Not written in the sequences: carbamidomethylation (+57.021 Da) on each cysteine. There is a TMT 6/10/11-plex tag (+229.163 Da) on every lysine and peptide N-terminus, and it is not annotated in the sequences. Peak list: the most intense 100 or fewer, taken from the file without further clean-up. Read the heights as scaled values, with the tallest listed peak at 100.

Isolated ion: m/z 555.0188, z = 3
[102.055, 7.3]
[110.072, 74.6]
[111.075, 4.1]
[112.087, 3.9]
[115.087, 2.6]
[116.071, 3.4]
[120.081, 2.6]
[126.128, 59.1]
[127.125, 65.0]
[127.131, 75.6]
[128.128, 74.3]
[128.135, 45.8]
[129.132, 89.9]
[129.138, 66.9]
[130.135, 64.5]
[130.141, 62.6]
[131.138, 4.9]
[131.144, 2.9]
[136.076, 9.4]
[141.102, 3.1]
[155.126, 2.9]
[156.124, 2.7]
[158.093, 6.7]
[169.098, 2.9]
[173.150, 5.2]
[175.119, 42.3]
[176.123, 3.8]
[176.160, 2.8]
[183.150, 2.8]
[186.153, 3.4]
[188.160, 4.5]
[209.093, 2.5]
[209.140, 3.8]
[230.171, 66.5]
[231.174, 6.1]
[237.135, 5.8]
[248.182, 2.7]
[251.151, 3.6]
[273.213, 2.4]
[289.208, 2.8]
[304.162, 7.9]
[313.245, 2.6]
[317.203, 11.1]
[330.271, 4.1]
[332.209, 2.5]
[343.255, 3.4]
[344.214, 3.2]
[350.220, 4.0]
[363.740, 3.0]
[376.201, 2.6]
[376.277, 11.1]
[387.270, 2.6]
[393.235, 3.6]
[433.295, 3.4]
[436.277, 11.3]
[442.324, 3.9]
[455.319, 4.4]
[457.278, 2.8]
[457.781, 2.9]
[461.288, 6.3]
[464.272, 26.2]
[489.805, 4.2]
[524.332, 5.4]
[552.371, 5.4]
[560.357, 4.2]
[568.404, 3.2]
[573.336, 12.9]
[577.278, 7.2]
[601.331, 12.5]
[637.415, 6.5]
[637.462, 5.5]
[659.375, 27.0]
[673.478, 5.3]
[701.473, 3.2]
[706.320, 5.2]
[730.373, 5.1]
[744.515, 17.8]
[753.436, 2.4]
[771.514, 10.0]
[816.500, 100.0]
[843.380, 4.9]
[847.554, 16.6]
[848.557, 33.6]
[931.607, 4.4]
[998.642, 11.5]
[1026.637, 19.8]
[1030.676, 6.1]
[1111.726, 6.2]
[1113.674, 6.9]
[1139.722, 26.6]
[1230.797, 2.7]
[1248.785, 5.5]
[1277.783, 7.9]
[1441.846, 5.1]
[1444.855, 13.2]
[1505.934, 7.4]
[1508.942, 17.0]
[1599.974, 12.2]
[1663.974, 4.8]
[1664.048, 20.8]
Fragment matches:
  175.12 y1 +R
  387.27 y3 +VL
  524.33 y4 +H
  637.42 y5 +L
  847.55 y7 +PI
  344.21 b1 +N
  701.47 b2 +K
  816.50 b3 +D
  457.28 b4²⁺ +P
  1026.64 b5 +I
  1139.72 b6 +L
  158.09 y1-NH3
  673.48 a2
  998.64 a5
  1111.73 a6
  350.22 int. LHV
  461.29 int. PILH
  560.36 int. PILHV
  110.07 immonium H
  112.09 immonium R-NH3
  230.17 tag ion
  126.13 reporter ion
  127.13 reporter ion
  127.13 reporter ion
  128.13 reporter ion
  128.14 reporter ion
  129.13 reporter ion
  129.14 reporter ion
  130.14 reporter ion
  130.14 reporter ion
  131.14 reporter ion
  131.14 reporter ion
  111.08 immonium H 13C
  176.12 y1 13C
  231.17 tag ion 13C
  457.78 b4²⁺ 13C
Top hit: NKDPILHVLR
Match confidence: 99%
Close rivals: none found
Monoisotopic mass: 1662.0347 Da; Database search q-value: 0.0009; Taxon: Homo sapiens; Residues whose order the peaks leave open: V8-L9

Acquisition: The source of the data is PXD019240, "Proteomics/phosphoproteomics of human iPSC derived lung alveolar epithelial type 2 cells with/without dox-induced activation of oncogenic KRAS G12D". Sample organism: Homo sapiens. Experimental condition: strain: iPSC line with NKX2-1 GFP and SFTPC tdTomato reporters; material: iPSC-derived alveolar epithelial type 2 cells; genotype: doxycycline-inducible KRAS G12D in AAVS1; extract: whole proteome; tmt mix: doxycycline vs vehicle. The digestion used trypsin. Spectra from Q Exactive HF-X. Fragments with a clear isotope pattern were recalculated as singly charged ions.